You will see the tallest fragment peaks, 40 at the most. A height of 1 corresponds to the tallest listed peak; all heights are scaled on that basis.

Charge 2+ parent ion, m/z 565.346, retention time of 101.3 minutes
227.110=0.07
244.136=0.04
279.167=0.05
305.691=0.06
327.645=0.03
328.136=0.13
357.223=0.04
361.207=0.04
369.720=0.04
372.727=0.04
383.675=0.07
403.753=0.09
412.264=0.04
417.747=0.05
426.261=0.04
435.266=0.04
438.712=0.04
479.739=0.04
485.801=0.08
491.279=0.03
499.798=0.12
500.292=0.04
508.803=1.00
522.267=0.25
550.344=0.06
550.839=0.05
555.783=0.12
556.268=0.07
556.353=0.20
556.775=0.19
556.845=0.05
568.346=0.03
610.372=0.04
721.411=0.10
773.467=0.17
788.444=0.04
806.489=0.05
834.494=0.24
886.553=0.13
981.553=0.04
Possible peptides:
* SRLPRQLFL (confidence 99%)
Modified residues: none
Formula: C52H88N16O12
Theoretical neutral mass: 1128.6768 Da
Share of listed intensity explained: 33%
Protein match: Lipase maturation factor 2 (LMF2, Q9BU23)
Neutral mass: 1128.677 Da
Residues whose order the peaks leave open: S1-R2, P4-R5
What each peak is: {"b2-NH3": 227.110, "b2": 244.136, "y2": 279.167, "b5++": 305.691, "b3": 357.223, "b6-NH3++": 361.207, "b6++": 369.720, "b7-NH3++": 417.747, "b7++": 426.261, "y7-NH3++": 435.266, "b8-NH3++": 491.279, "b8++": 499.798, "b5": 610.372, "b6-NH3": 721.411, "y6": 773.467, "b7-NH3": 834.494, "y7": 886.553, "b8-NH3": 981.553}

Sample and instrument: The sample material stems from Homo sapiens. Protease: none. Fragmentation method: CID.